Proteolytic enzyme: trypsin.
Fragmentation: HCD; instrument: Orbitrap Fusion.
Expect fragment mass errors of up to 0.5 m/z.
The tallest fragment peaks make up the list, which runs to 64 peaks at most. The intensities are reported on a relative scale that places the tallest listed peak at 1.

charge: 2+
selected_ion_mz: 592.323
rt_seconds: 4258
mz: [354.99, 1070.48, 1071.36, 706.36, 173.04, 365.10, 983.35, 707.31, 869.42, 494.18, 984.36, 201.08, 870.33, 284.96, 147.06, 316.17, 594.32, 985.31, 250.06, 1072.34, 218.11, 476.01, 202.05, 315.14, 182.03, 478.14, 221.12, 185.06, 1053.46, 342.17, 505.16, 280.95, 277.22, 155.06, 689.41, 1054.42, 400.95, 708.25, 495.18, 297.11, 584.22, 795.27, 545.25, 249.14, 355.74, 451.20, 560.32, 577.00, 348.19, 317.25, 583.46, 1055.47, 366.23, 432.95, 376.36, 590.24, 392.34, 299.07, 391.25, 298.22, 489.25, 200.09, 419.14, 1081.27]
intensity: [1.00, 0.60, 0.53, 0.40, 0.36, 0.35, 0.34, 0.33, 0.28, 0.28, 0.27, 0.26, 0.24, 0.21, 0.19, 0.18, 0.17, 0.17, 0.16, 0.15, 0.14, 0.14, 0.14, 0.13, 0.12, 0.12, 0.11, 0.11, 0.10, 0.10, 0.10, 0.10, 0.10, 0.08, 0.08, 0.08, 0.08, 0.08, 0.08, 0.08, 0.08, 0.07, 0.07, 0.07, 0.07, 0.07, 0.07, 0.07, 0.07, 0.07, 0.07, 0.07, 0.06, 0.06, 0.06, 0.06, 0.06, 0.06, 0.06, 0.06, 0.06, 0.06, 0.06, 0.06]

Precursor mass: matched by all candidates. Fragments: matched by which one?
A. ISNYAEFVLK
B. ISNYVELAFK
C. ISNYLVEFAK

Chosen: C (ISNYLVEFAK). Matched ions (b and y): 8 for A, 10 for B and 12 for C.

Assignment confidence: 98%
Peak identities:
1070.48	y9
706.36	y6
173.04	a2
365.10	y3
983.35	y8
869.42	y7
494.18	y4
984.36	y8 M+1
201.08	b2
147.06	y1
218.11	y2
315.14	b3
478.14	b4
1053.46	y9-NH3
689.41	y6-NH3
1054.42	y9-NH3 M+1
495.18	y4 M+1
348.19	y3-NH3
583.46	precursor-H2O^2+
366.23	y3 M+1
200.09	y2-H2O